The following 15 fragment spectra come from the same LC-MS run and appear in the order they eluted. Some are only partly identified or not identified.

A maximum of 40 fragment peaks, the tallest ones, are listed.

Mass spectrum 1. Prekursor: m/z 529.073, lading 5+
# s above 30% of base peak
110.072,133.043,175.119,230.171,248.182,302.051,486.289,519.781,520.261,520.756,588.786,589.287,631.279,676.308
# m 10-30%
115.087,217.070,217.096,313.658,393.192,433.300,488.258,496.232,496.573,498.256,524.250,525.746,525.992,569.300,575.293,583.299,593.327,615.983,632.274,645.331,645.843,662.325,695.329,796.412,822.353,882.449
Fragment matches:
imm(H)	110.07
imm(C(cam))	133.04
intact tag	230.17
b4 2+	313.66
y2	433.30
y3	593.33
y11 3+	615.98
y9 2+	676.31
b6	796.41
Best candidate: (tmt)-SHDGAVHK(tmt)PYNC(cam)SHC(cam)GK(tmt)
Assignment confidence: 0.90
Alternatives: none
Chemical formula: C104[13C]12H180N31[15N]3O32S2
Intensity explained: 24%
Organism: Rattus norvegicus

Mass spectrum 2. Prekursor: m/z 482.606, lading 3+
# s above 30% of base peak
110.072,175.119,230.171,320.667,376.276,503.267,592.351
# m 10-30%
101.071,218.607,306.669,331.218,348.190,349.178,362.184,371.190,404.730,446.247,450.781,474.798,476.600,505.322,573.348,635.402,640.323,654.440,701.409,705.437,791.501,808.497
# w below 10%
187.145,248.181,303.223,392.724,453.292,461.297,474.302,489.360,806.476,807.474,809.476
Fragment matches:
imm(H)	110.07
intact tag	230.17
a1	303.22
b4 2+	320.67
b1	331.22
b5-H2O 2+	362.18
b5 2+	371.19
y1	376.28
b2	446.25
prec-H2O 3+	476.60
b3	503.27
y2	505.32
y3	592.35
b4	640.32
y4	705.44
y5	806.48
Best candidate: (tmt)-TDGHTLSEK(tmt)
Assignment confidence: 0.99
Alternatives: none
Chemical formula: C56[13C]8H106N14[15N]2O21
Intensity explained: 58%

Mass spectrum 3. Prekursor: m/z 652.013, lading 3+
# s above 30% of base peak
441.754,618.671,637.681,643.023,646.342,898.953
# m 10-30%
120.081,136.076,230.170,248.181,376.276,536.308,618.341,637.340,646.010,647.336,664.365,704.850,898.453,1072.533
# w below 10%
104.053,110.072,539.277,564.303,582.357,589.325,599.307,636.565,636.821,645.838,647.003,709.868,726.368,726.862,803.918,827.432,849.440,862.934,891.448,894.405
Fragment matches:
imm(Y)	136.08
intact tag	230.17
y1	376.28
b6 2+	441.75
y2	536.31
b9 2+	564.30
b3-NH3	582.36
b10 2+	645.84
prec-H2O 3+	646.01
prec-NH3 3+	646.34
y3-NH3	647.34
y3	664.37
b11 2+	709.87
y4	827.43
y7	1072.53
Best candidate: (tmt)-NVRPADSGTYQC(cam)K(tmt)
Assignment confidence: 0.90
Alternatives: none
Chemical formula: C77[13C]8H138N22[15N]2O26S
Intensity explained: 39%
Organism: Rattus norvegicus

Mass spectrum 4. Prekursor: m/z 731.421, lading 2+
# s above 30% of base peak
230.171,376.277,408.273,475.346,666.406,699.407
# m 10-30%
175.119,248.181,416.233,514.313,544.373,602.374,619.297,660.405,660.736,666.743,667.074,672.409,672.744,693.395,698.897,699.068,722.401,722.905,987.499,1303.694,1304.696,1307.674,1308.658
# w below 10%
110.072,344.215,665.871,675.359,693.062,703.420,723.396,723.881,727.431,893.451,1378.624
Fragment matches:
intact tag	230.17
b1	344.22
y1	376.28
y2	475.35
prec-H2O 2+	722.40
prec-NH3 2+	722.91
b8	987.50
Best candidate: (tmt)-NAESGAIDVK(tmt)
Assignment confidence: 0.90
Alternatives: none
Chemical formula: C57[13C]8H110N14[15N]2O21
Intensity explained: 24%

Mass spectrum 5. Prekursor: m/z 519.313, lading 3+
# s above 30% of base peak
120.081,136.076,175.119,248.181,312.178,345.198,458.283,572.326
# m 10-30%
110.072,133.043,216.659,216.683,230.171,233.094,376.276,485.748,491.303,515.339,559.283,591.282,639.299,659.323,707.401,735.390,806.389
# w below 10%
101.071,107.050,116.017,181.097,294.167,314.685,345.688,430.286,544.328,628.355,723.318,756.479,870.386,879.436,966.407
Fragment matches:
imm(Q)	101.07
imm(H)	110.07
intact tag	230.17
y3 2+	314.69
y1	376.28
y2	491.30
b3	515.34
b5	756.48
Best candidate: (tmt)-LATLQATHDK(tmt)
Assignment confidence: 0.90
Alternatives: none
Chemical formula: C63[13C]8H120N16[15N]2O20
Intensity explained: 12%

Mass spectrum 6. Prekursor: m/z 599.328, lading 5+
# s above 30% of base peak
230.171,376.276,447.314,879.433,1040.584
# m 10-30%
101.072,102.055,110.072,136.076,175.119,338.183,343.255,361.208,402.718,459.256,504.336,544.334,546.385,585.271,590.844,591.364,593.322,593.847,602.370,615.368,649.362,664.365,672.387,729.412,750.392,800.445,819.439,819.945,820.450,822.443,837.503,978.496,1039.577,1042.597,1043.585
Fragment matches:
imm(Q)	101.07
imm(E)	102.06
intact tag	230.17
y1	376.28
y2	447.31
b4	544.33
y3	546.39
b5	615.37
b6	672.39
b7	800.45
Best candidate: (tmt)-GAVSAGQQELDK(tmt)ESGTSVDEVAK(tmt)
Assignment confidence: 0.90
Alternatives: none
Chemical formula: C118[13C]12H217N30[15N]3O46
Intensity explained: 39%

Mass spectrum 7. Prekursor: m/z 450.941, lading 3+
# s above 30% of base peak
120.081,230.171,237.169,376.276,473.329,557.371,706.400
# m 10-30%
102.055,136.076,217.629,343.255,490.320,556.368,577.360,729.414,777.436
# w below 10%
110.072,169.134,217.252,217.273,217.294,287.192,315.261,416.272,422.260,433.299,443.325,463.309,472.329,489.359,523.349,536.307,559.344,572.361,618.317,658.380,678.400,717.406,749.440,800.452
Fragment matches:
imm(E)	102.06
imm(F)	120.08
intact tag	230.17
y2 2+	237.17
a1	315.26
b1	343.26
y1	376.28
y2	473.33
b2	490.32
y3-H2O	556.37
b3-H2O	559.34
b3	577.36
a4	678.40
b4	706.40
a5	749.44
b5	777.44
Best candidate: (tmt)-IFSEATPK(tmt)
Assignment confidence: 0.99
Alternatives: none
Chemical formula: C57[13C]8H105N11[15N]2O17
Intensity explained: 69%
Organism: Rattus norvegicus

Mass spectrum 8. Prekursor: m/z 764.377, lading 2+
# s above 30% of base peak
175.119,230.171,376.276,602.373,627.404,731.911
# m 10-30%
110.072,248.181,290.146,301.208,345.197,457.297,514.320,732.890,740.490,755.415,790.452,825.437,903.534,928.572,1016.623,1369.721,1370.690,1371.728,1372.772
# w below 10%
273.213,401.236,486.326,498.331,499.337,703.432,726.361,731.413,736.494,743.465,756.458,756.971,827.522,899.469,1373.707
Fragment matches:
imm(H)	110.07
y1	175.12
intact tag	230.17
y2	290.15
b1	345.20
b4	726.36
b5	825.44
Best candidate: (tmt)-DYAFVHFEDR
Assignment confidence: 0.90
Alternatives: none
Chemical formula: C68[13C]4H99N16[15N]O20
Intensity explained: 21%

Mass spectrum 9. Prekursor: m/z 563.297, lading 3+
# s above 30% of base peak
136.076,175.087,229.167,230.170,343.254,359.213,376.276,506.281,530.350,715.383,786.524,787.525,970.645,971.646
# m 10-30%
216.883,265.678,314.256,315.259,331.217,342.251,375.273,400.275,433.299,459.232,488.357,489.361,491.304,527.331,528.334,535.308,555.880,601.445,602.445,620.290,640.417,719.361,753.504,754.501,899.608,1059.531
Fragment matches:
imm(Y)	136.08
intact tag	230.17
y1	376.28
y2	491.30
b4	620.29
b5	719.36
Best candidate: (tmt)-DGMSVYDSLDK(tmt)
Assignment confidence: 0.90
Alternatives: none
Chemical formula: C67[13C]8H120N14[15N]2O25S
Intensity explained: 20%
Organism: Rattus norvegicus

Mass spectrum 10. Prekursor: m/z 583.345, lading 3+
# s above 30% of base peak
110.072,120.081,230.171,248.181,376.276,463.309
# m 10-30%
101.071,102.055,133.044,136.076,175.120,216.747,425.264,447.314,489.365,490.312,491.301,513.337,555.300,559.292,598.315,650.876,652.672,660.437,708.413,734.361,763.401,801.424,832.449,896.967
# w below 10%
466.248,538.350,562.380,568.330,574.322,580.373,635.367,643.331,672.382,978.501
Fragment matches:
imm(Q)	101.07
imm(E)	102.06
imm(H)	110.07
imm(F)	120.08
y1	175.12
intact tag	230.17
y3	425.26
y4	538.35
b4	660.44
Best candidate: (tmt)-FLLGVEGQHLLHR
Assignment confidence: 0.90
Alternatives: none
Chemical formula: C78[13C]4H131N22[15N]O19
Intensity explained: 31%
Organism: Rattus norvegicus

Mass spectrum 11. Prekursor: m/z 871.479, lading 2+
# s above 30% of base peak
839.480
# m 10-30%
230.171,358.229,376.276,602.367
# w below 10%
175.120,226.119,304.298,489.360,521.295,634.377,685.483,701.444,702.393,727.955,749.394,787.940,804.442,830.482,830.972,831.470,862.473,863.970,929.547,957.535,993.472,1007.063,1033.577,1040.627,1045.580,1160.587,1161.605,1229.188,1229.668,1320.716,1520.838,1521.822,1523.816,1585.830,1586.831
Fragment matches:
intact tag	230.17
b1	358.23
y1	376.28
y2	489.36
b2	521.30
b3	634.38
y4-CH4SO	685.48
prec-CH4SO 2+	839.48
prec-H2O 2+	862.47
y6-CH4SO	929.55
b6	993.47
Best candidate: (tmt)-QYLDEDM(ox)LLK(tmt)
Assignment confidence: 0.99
Alternatives: none
Chemical formula: C72[13C]8H130N14[15N]2O24S
Intensity explained: 58%
Organism: Rattus norvegicus

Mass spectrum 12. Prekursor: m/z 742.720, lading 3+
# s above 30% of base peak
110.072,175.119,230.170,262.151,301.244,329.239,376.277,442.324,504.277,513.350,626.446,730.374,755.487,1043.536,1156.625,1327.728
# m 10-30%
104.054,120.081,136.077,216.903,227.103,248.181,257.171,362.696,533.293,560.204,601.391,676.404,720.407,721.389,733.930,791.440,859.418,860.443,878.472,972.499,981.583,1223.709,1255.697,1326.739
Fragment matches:
imm(M)	104.05
imm(H)	110.07
imm(Y)	136.08
intact tag	230.17
y2 2+	257.17
a1	301.24
b1	329.24
y1	376.28
PSMED internal	560.20
y3	676.40
b4	720.41
prec-CH4SO 3+	721.39
b5	791.44
b6-H2O	860.44
b6	878.47
Best candidate: (tmt)-VMLM(ox)ASPSMEDLYHK(tmt)
Assignment confidence: 0.50
Alternatives: (tmt)-VM(ox)LMASPSMEDLYHK(tmt) (prob. 0.50)
Localization is not certain.

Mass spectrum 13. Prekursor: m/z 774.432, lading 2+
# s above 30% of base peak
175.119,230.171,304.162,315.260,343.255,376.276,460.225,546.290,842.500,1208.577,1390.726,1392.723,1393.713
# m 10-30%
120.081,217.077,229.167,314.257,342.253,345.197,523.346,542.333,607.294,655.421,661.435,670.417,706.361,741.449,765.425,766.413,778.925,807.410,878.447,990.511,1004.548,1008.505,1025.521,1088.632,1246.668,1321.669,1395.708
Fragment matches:
imm(F)	120.08
intact tag	230.17
b1	345.20
y1	376.28
b2	460.23
y2	523.35
b3	607.29
y3	670.42
b4	706.36
y4	741.45
prec-H2O 2+	765.43
b5	807.41
y5	842.50
b6	878.45
b7	1025.52
y7	1088.63
Best candidate: (tmt)-DDFVTAFFK(tmt)
Assignment confidence: 0.99
Alternatives: none
Chemical formula: C69[13C]8H112N12[15N]2O19
Intensity explained: 43%

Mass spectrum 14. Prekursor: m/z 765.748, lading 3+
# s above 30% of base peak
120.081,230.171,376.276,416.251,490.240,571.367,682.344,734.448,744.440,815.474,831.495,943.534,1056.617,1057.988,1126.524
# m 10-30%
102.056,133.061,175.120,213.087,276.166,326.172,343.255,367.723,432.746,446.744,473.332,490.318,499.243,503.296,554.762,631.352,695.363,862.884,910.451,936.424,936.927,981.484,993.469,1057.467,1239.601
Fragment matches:
imm(E)	102.06
imm(F)	120.08
y1	175.12
intact tag	230.17
y2	276.17
y4	503.30
y5	631.35
b5	695.36
y6	744.44
y7	815.47
b7	910.45
y8	943.53
y9	1056.62
b9	1126.52
b10	1239.60
Best candidate: (tmt)-SFSGSSQSEIIQAIQNLTR
Assignment confidence: 0.99
Alternatives: none
Chemical formula: C95[13C]4H164N27[15N]O34
Intensity explained: 42%
Organism: Rattus norvegicus

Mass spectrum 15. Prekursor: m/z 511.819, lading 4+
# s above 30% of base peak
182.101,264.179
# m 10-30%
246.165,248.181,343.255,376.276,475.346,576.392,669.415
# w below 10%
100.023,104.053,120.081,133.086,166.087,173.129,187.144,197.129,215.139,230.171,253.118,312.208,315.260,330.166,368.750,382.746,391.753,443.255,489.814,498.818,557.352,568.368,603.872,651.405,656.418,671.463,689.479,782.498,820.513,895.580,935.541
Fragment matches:
imm(M)	104.05
intact tag	230.17
a1	315.26
TLD internal	330.17
b1	343.26
y1	376.28
y2	475.35
b4	568.37
y3	576.39
b5-H2O	651.41
b5	669.42
y4-H2O	671.46
y4	689.48
b6	782.50
y5	820.51
b7	895.58
y6	935.54
Best candidate: (tmt)-IPAGTILTLDMLTVK(tmt)
Assignment confidence: 0.99
Alternatives: none
Chemical formula: C88[13C]8H168N18[15N]2O25S
Intensity explained: 35%

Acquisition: The analysed material came from Rattus norvegicus. Sample conditions: material: adenohypophysis; multiplexed conditions: negative control and GnRH (gonadorelin) treated. Cleavage enzyme: trypsin. Spectra were recorded on Q Exactive HF using HCD fragmentation.